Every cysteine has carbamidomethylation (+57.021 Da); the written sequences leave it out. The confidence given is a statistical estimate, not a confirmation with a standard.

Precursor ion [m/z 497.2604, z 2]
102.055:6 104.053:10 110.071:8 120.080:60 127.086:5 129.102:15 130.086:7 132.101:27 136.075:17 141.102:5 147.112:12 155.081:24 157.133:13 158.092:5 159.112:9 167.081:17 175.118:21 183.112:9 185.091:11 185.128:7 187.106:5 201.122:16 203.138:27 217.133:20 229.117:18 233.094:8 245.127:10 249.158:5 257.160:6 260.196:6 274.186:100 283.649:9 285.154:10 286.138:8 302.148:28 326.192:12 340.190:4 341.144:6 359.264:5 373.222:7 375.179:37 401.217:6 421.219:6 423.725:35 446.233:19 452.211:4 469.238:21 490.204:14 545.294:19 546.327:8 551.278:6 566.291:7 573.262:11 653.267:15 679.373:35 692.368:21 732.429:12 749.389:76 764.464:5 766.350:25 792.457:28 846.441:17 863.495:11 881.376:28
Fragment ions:
175.118  y1+
274.186  y2+
446.233  y4+
692.368  y6+
749.389  y7+
846.441  y8+
423.725  y8++
245.127  b2+
302.148  b3+
158.092  y1-NH3+
257.160  y2-NH3+
217.133  a2+
127.086  int PG-CO
155.081  int PG
401.217  int PGFV
573.262  int PGFVGD
120.080  imm(F)
Match: FPGFVGDVR
Confidence in the match: 99%
Alternatives: none
PTMs: none
Calculated monoisotopic mass: 992.5080 Da
Precursor mass error: -1.7 ppm
From protein: Alanine--glyoxylate aminotransferase 2, mitochondrial (LOC116306337, A0A6P8J3S5)
Neutral mass: 992.506 Da
Specificity: one end was not made by the enzyme

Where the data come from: The sample is from Actinia fragacea. Conditions of this sample: extract: SDT buffer protein extract, trypsin digest. The digestion used trypsin. Recorded with HCD fragmentation (instrument: Q Exactive HF).